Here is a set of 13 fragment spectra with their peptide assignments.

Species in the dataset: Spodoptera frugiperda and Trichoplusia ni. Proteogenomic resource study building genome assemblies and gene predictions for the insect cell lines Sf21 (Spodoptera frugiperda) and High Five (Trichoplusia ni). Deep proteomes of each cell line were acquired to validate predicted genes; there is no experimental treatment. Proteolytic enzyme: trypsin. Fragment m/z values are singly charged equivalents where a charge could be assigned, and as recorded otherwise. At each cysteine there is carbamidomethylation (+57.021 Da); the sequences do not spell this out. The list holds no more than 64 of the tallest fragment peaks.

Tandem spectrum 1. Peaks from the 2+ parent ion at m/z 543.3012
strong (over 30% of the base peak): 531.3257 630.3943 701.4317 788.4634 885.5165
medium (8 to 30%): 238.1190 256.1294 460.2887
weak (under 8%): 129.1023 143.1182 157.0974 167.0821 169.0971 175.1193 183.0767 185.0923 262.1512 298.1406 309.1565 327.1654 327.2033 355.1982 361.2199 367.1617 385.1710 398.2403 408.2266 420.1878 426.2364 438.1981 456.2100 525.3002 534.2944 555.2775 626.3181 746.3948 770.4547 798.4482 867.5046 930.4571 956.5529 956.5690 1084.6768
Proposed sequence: [+42.0106]-SAPSAVAVVSR
Confidence in the match: 99%
Elemental formula: C46H80N14O16
Calculated mass: 1084.5877 Da
Mass error: +0.2 ppm
Order not fixed by the main ion series: none
Marked peaks: 157.0974 internal PS-28, 167.0821 internal PS-18, 169.0971 internal AP, 175.1193 y1, 183.0767 b2-18, 185.0923 internal PS, 238.1190 internal APS-18, 256.1294 internal APS, 262.1512 y2, 298.1406 b3, 327.1654 internal APSA, 355.1982 internal PSAV, 361.2199 y3, 367.1617 b4-18, 385.1710 b4, 426.2364 internal PSAVA, 438.1981 b5-18, 456.2100 b5, 460.2887 y4, 525.3002 internal PSAVAV, 531.3257 y5, 534.2944 precursor-18^2, 555.2775 b6, 626.3181 b7, 630.3943 y6, 701.4317 y7, 770.4547 y8-18, 788.4634 y8, 867.5046 y9-18, 885.5165 y9, 956.5529 y10

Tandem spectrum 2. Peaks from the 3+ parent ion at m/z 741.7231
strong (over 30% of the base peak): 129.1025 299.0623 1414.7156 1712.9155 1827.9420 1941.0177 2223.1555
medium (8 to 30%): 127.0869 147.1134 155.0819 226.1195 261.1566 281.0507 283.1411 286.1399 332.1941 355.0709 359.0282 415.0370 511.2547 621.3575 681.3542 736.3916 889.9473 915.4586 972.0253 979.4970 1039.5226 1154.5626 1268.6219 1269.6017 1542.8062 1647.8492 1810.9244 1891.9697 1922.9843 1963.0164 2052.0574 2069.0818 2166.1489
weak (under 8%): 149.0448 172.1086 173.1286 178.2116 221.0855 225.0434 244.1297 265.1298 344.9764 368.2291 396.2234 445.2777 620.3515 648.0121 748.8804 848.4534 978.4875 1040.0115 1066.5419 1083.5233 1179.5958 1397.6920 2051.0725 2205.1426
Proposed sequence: GPQLDGLKPAQREEQMLANK
Confidence in the match: 99%
Elemental formula: C94H159N29O31S
Calculated mass: 2222.1478 Da
Mass error: -0.1 ppm
Order not fixed by the main ion series: G6-L7, P9-Q15
Marked peaks: 127.0869 a2, 129.1025 y1-18, 147.1134 y1, 155.0819 b2, 226.1195 internal PQ, 244.1297 y2-17, 261.1566 y2, 265.1298 b3-18, 283.1411 b3, 286.1399 internal LDG, 332.1941 y3, 368.2291 a4, 396.2234 b4, 445.2777 y4, 511.2547 b5, 681.3542 b7, 848.4534 y15-17^2, 889.9473 b16^2, 1397.6920 y12-17, 1414.7156 y12, 1542.8062 y13, 1647.8492 b15, 1712.9155 y15, 1810.9244 y16-17, 1827.9420 y16, 1891.9697 b17, 1941.0177 y17, 1963.0164 b18, 2051.0725 y18-18, 2052.0574 y18-17, 2069.0818 y18, 2166.1489 y19, 2223.1555 precursor

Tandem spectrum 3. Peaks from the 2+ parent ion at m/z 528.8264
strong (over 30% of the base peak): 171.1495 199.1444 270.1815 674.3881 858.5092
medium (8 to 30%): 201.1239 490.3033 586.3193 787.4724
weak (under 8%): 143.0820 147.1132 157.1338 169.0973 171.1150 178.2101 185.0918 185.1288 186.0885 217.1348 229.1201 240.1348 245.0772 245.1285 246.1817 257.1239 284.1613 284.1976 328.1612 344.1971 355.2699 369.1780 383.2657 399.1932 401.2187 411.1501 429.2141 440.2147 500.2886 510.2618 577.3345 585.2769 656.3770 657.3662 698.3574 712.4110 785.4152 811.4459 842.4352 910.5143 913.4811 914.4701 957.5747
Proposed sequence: VVAIPSPFVK
Confidence in the match: 99%
Elemental formula: C52H85N11O12
Calculated mass: 1055.6379 Da
Mass error: +0.3 ppm
Order not fixed by the main ion series: P7-F8
Marked peaks: 147.1132 y1, 157.1338 internal AI-28, 171.1150 internal VA, 171.1495 a2, 185.0918 internal PS, 185.1288 internal AI, 199.1444 b2, 217.1348 internal PF-28, 245.1285 internal PF, 246.1817 y2, 270.1815 b3, 284.1976 internal VAI, 344.1971 internal PFV, 355.2699 a4, 383.2657 b4, 429.2141 internal PSPF, 490.3033 y4, 577.3345 y5, 656.3770 y6-18, 657.3662 y6-17, 674.3881 y6, 787.4724 y7, 858.5092 y8, 957.5747 y9

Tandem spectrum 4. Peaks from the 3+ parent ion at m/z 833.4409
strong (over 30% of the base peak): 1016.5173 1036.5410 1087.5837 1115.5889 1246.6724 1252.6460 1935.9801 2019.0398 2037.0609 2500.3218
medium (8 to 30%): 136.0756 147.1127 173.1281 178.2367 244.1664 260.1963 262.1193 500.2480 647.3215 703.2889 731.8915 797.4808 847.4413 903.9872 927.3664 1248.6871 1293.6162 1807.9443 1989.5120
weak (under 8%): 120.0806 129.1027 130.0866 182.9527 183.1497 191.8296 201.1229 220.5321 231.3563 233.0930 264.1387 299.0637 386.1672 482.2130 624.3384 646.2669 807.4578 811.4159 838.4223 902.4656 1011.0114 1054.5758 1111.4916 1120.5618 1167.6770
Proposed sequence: IFREELNNVHPISSGLETMALK
Confidence in the match: 99%
Elemental formula: C110H180N30O34S
Calculated mass: 2497.2999 Da
Mass error: +0.4 ppm
Order not fixed by the main ion series: I1-N7, P11-I12, S13-G15, M19-A20
Marked peaks: 120.0806 immonium F, 129.1027 y1-18, 130.0866 y1-17, 147.1127 y1, 173.1281 internal IS-28, 201.1229 internal IS, 260.1963 y2, 500.2480 b8-17^2, 731.8915 b12^2, 838.4223 b15-18^2, 847.4413 b15^2, 902.4656 b7, 903.9872 b16^2, 1016.5173 b8, 1036.5410 y10, 1087.5837 a9, 1115.5889 b9, 1246.6724 y12, 1252.6460 b10, 1935.9801 b17, 2019.0398 b18-18, 2037.0609 b18

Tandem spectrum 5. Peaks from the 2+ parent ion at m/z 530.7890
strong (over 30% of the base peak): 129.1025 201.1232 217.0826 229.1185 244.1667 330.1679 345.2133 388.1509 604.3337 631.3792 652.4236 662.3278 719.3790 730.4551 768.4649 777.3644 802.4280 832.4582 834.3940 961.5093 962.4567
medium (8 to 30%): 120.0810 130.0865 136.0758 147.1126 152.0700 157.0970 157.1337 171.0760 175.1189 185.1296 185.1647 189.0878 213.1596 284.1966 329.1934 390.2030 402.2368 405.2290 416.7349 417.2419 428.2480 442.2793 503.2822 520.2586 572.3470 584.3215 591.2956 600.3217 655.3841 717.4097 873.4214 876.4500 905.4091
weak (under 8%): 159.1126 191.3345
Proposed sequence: VEIM[+15.9949]NITPK
Confidence in the match: 99%
Elemental formula: C46H81N11O15S
Calculated mass: 1059.5634 Da
Mass error: +0.0 ppm
Order not fixed by the main ion series: N5-I6
Marked peaks: 129.1025 y1-18, 130.0865 y1-17, 147.1126 y1, 201.1232 a2, 229.1185 b2, 244.1667 y2, 345.2133 y3, 416.7349 y7^2, 572.3470 y5, 655.3841 y6-64, 719.3790 y6, 768.4649 y7-64, 832.4582 y7, 961.5093 y8

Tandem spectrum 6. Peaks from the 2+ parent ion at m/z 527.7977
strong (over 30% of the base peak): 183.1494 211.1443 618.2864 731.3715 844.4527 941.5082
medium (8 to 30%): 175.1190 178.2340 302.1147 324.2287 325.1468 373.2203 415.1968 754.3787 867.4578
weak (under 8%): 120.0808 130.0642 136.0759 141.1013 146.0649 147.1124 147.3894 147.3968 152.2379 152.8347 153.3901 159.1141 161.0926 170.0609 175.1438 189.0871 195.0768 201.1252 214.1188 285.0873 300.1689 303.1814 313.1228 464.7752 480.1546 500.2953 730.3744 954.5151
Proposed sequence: LPILGEEQR
Confidence in the match: 99%
Elemental formula: C46H79N13O15
Calculated mass: 1053.5819 Da
Mass error: -1.0 ppm
Order not fixed by the main ion series: G5-E7
Marked peaks: 175.1190 y1, 183.1494 a2, 211.1443 b2, 303.1814 y2, 324.2287 b3, 415.1968 y3-17, 618.2864 y5, 731.3715 y6, 844.4527 y7, 941.5082 y8

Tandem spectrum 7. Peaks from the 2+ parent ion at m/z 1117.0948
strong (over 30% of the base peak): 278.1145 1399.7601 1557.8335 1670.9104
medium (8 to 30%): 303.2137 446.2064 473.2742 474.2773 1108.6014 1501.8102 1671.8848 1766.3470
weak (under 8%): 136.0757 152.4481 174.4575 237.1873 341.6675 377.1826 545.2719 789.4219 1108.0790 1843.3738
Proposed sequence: YNVSVLGTPIQSIVNTEDRK
Confidence in the match: 90%
Elemental formula: C97H161N27O33
Calculated mass: 2232.1750 Da
Mass error: +0.0 ppm
Order not fixed by the main ion series: Y1-N2, S4-V5, G7-T8, P9-D18, R19-K20
Marked peaks: 136.0757 immonium Y, 278.1145 b2, 303.2137 y2, 377.1826 b3, 446.2064 b4-18, 545.2719 b5-18, 1399.7601 y12, 1557.8335 y14, 1670.9104 y15

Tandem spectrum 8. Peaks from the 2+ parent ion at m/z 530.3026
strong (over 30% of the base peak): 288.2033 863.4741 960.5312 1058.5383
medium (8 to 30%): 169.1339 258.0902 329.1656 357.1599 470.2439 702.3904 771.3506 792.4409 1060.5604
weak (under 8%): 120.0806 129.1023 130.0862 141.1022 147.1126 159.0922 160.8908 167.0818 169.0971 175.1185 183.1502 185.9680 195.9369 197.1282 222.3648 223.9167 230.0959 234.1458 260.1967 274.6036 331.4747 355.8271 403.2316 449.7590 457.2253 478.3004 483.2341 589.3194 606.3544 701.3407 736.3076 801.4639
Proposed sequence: VPAWQAFLK
Confidence in the match: 99%
Elemental formula: C53H78N12O11
Calculated mass: 1058.5913 Da
Mass error: -0.6 ppm
Order not fixed by the main ion series: A6-F7
Marked peaks: 120.0806 immonium F, 129.1023 y1-18, 130.0862 y1-17, 141.1022 internal PA-28, 147.1126 y1, 159.0922 immonium W, 169.0971 internal PA, 169.1339 a2, 197.1282 b2, 260.1967 y2, 478.3004 y4, 483.2341 internal PAWQ, 606.3544 y5, 701.3407 internal PAWQAF, 792.4409 y6, 863.4741 y7, 960.5312 y8

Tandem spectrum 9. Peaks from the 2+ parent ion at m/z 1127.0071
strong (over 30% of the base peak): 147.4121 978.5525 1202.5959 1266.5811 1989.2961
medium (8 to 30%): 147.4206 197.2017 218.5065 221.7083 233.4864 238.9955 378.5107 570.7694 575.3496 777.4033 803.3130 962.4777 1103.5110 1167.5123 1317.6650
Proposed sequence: IDEDSNEAIVENM[+15.9949]SDDSLIK
Confidence in the match: 90%
Elemental formula: C91H149N23O41S
Calculated mass: 2252.0002 Da
Mass error: -0.2 ppm
Order not fixed by the main ion series: I1-E7, A8-I9, E11-M13, S14-D15, D16-K20
Marked peaks: 575.3496 y5, 777.4033 y7, 803.3130 b7, 1167.5123 y10, 1202.5959 y11-64, 1266.5811 y11

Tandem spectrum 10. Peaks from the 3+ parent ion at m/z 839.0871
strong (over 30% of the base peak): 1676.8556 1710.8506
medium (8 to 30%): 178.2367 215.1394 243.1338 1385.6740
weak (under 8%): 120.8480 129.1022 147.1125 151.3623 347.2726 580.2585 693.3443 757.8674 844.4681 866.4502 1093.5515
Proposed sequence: IESFNTLPVEGPEHVANINYGSK
Confidence in the match: 90%
Elemental formula: C112H171N29O37
Calculated mass: 2514.2391 Da
Mass error: +0.2 ppm
Order not fixed by the main ion series: I1-E2, F4-L7, P8-V9, G11-V15, A16-S22
Marked peaks: 129.1022 y1-18, 147.1125 y1, 215.1394 a2, 243.1338 b2, 693.3443 y13^2, 757.8674 y14^2, 866.4502 y8, 1093.5515 y20^2, 1385.6740 y13, 1710.8506 y16

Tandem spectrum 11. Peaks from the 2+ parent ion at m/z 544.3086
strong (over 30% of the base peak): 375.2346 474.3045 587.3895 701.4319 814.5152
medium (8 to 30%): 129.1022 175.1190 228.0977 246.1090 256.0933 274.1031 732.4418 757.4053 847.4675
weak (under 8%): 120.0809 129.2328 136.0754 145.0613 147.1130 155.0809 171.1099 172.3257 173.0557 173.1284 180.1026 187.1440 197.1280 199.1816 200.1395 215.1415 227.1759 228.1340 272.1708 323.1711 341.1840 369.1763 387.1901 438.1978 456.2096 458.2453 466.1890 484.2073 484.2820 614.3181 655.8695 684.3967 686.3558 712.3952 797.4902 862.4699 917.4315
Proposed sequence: DGTLNLVSIR
Confidence in the match: 99%
Elemental formula: C46H82N14O16
Calculated mass: 1086.6033 Da
Mass error: -0.6 ppm
Order not fixed by the main ion series: D1-G2, S8-I9
Marked peaks: 145.0613 a2, 173.0557 b2, 175.1190 y1, 187.1440 internal TL-28, 197.1280 internal TL-18, 200.1395 internal LN-28, 215.1415 internal TL, 228.1340 internal LN, 246.1090 a3, 256.0933 b3-18, 274.1031 b3, 369.1763 b4-18, 375.2346 y3, 387.1901 b4, 474.3045 y4, 484.2073 b5-17, 587.3895 y5, 614.3181 b6, 701.4319 y6, 797.4902 y7-17, 814.5152 y7

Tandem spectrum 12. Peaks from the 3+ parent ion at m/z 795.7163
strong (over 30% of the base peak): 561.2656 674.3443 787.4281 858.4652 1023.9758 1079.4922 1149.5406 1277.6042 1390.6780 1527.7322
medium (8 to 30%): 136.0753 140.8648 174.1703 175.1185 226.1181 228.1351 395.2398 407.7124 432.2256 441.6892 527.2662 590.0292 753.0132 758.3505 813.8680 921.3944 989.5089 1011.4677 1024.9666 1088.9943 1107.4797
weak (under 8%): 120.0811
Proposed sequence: LPQDEQFHLQCMALLEEGAR
Confidence in the match: 99%
Elemental formula: C102H161N29O33S2
Calculated mass: 2384.1253 Da
Mass error: +0.7 ppm
Order not fixed by the main ion series: L1-Q3, D4-F7, E17-A19
Marked peaks: 120.0811 immonium F, 175.1185 y1, 226.1181 internal PQ, 432.2256 y4, 561.2656 y5, 674.3443 y6, 787.4281 y7, 858.4652 y8, 989.5089 y9, 1023.9758 y17^2, 1079.4922 y18-17^2, 1149.5406 y10, 1277.6042 y11, 1390.6780 y12, 1527.7322 y13

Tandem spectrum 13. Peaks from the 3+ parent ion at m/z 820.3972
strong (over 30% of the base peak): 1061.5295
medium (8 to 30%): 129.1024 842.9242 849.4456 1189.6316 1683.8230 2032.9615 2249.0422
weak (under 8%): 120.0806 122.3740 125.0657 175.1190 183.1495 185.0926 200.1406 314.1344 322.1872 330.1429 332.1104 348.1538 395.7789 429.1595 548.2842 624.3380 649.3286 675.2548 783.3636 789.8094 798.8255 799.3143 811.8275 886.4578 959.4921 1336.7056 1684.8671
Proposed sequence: LPSEDFSPYSFKPDTVTPEFR
Confidence in the match: 99%
Elemental formula: C114H163N25O36
Calculated mass: 2458.1693 Da
Mass error: +0.2 ppm
Order not fixed by the main ion series: L1-P2, S3-E4, D5-S7, P8-S10, P13-D14, T15-V16, P18-E19
Marked peaks: 120.0806 immonium F, 175.1190 y1, 183.1495 a2, 185.0926 internal PS, 314.1344 internal PSE, 322.1872 y2, 330.1429 internal SPY-18, 332.1104 internal SED, 348.1538 internal SPY, 429.1595 internal PSED, 548.2842 y4, 649.3286 y5, 849.4456 y7, 1061.5295 y9, 1189.6316 y10, 1336.7056 y11, 1683.8230 y14, 2032.9615 y17, 2249.0422 y19